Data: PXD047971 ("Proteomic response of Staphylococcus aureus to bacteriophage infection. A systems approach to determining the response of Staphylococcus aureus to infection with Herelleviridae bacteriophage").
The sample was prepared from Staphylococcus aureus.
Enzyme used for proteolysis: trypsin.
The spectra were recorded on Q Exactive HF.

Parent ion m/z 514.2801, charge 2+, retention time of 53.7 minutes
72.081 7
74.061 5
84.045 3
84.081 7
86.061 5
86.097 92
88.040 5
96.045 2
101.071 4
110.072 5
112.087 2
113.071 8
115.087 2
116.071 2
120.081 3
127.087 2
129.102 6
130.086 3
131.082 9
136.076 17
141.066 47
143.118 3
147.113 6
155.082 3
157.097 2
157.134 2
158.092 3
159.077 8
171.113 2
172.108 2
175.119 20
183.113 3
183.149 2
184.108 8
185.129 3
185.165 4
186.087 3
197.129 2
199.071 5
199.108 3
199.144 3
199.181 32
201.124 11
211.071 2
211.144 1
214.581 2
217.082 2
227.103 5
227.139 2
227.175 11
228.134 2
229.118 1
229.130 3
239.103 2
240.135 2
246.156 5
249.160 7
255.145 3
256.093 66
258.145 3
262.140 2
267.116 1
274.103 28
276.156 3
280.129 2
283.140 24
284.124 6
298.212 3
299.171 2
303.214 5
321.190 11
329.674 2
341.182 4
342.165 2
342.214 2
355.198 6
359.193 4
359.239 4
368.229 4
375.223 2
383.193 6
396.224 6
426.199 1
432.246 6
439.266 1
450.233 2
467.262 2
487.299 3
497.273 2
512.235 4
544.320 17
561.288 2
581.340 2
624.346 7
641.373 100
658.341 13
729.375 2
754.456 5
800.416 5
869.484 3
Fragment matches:
* 175.12 = y1
* 246.16 = y2
* 359.24 = y3
* 487.30 = y4
* 544.32 = y5
* 641.37 = y6
* 321.19 = y6^2
* 754.46 = y7
* 869.48 = y8
* 159.08 = b2
* 274.10 = b3
* 158.09 = y1-NH3
* 229.13 = y2-NH3
* 342.21 = y3-NH3
* 624.35 = y6-NH3
* 141.07 = b2-H2O
* 256.09 = b3-H2O
* 131.08 = a2
* 127.09 = int PG-CO
* 155.08 = int PG
* 157.13 = int IA-CO
* 183.15 = int LP-CO
* 185.13 = int IA
* 186.09 = int GQ
* 199.07 = int TD-H2O
* 201.12 = int DL-CO
* 211.14 = int LP
* 217.08 = int TD
* 229.12 = int DL
* 283.14 = int PGQ
* 299.17 = int GQI
* 383.19 = int DLPG
* 396.22 = int LPGQ
* 467.26 = int PGQIA
* 74.06 = imm T
* 84.05 = imm Q-NH3
* 86.10 = imm L/I
* 88.04 = imm D
* 101.07 = imm Q
* 112.09 = imm R-NH3
Best hit: GTDLPGQIAR
Probability correct: 99%
Modified residues: none
Formula: C43H74N14O15
Theoretical neutral mass: 1026.5458 Da
Bonds covered: 8 of 9
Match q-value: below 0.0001
Source protein: Lipid II isoglutaminyl synthase (glutamine-hydrolyzing) subunit MurT (murT, A0A0H3JUU7)
Observed mass: 1026.546 Da
Residues whose order the peaks leave open: G1-T2